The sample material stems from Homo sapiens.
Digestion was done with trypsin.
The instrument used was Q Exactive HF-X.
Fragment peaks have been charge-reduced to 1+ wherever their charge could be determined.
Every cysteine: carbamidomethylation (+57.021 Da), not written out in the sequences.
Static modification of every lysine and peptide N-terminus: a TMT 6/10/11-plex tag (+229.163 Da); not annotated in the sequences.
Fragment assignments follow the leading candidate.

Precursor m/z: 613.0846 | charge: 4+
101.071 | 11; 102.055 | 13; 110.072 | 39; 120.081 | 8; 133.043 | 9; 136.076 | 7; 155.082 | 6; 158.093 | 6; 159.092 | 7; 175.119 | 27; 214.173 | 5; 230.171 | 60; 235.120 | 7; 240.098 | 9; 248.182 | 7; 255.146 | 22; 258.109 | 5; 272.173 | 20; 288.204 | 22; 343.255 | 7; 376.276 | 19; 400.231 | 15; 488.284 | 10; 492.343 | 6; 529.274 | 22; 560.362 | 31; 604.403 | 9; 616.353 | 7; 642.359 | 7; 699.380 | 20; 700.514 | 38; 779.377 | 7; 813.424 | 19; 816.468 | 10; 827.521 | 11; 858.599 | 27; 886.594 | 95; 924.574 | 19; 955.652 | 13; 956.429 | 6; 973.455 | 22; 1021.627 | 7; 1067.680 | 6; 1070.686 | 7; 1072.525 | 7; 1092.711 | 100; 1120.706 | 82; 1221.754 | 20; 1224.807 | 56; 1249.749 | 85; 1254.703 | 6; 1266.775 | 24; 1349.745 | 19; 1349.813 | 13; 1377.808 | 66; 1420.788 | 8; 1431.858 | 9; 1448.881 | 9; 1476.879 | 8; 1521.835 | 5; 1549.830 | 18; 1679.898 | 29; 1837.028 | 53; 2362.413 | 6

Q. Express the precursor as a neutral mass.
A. 2448.309 Da, obtained as 4 × (m/z − 1.00728).

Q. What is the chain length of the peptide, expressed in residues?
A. Residue count: 16.

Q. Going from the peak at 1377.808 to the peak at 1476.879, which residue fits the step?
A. With a residue mass of 99.068, valine (V) matches the gap of 99.071.

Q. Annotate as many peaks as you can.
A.
175.119 y1 +R
272.173 y2 +P
400.231 y3 +Q
529.274 y4 +E
642.359 y5 +L
699.380 y6 +G
813.424 y7 +N
973.455 y8 +C
1072.525 y9 +V
343.255 b1 +L
700.514 b2 +K
886.594 b3 +W
1120.706 b5 +PH
1249.749 b6 +E
1377.808 b7 +Q
1476.879 b8 +V
158.093 y1-NH3
255.146 y2-NH3
956.429 y8-NH3
858.599 a3
1092.711 a5
1221.754 a6
1349.813 a7
1448.881 a8
235.120 internal-PH
240.098 internal-EQ-H2O
258.109 internal-EQ
101.071 Imm-Q
102.055 Imm-E
110.072 Imm-H
133.043 Imm-C(cam)
159.092 Imm-W
230.171 cleaved tag

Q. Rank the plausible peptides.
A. {"LKWPHEQVCNGLEQPR": 0.99}

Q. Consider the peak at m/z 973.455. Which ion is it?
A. m/z 973.455 is assigned as y8, that is, the last 8 residues (CNGLEQPR), charge 1+.